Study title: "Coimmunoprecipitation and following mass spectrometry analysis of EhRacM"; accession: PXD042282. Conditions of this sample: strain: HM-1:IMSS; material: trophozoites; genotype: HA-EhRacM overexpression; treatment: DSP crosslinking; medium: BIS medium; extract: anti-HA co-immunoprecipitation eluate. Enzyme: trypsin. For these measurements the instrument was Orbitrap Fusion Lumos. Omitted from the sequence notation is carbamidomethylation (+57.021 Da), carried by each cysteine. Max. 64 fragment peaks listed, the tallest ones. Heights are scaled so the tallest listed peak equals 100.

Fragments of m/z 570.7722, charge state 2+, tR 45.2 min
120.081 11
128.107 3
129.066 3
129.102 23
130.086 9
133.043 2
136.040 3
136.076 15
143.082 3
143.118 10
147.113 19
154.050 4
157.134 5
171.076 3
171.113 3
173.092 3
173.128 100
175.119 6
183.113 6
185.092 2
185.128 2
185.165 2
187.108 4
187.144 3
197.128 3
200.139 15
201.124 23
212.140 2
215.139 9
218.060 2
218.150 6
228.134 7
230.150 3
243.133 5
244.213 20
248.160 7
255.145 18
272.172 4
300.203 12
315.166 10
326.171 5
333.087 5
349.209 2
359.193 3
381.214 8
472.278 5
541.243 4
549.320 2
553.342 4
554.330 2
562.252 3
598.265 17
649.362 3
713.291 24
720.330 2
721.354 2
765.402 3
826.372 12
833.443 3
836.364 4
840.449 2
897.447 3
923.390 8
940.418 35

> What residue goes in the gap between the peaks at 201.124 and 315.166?
Gap 114.042: asparagine (N), residue mass 114.043.

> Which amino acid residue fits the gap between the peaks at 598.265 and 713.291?
The gap is 115.026, which matches aspartate (D), residue mass 115.027.

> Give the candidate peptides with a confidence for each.
SINLDGCYAK (0.99)

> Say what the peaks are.
- 129.102: y1-18
- 130.086: y1-17
- 133.043: imm. C(cam)
- 136.076: imm. Y
- 147.113: y1
- 173.128: a2
- 183.113: b2-18
- 200.139: y2-18
- 201.124: b2
- 218.060: int GC
- 218.150: y2
- 228.134: int IN
- 315.166: b3
- 333.087: int DGC
- 381.214: y3
- 541.243: y4
- 562.252: p-17^2
- 598.265: y5
- 713.291: y6
- 826.372: y7
- 923.390: b8
- 940.418: y8

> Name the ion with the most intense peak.
The peak at m/z 173.128 is the ion a2, which here means the first 2 residues (SI), charge 1+, minus CO.

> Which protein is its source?
Tetraspanin family protein (EHI_133990, C4M1M8), residues 121 to 130.

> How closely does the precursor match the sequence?
The calculated m/z is 570.7713, so the error is +1.5 ppm.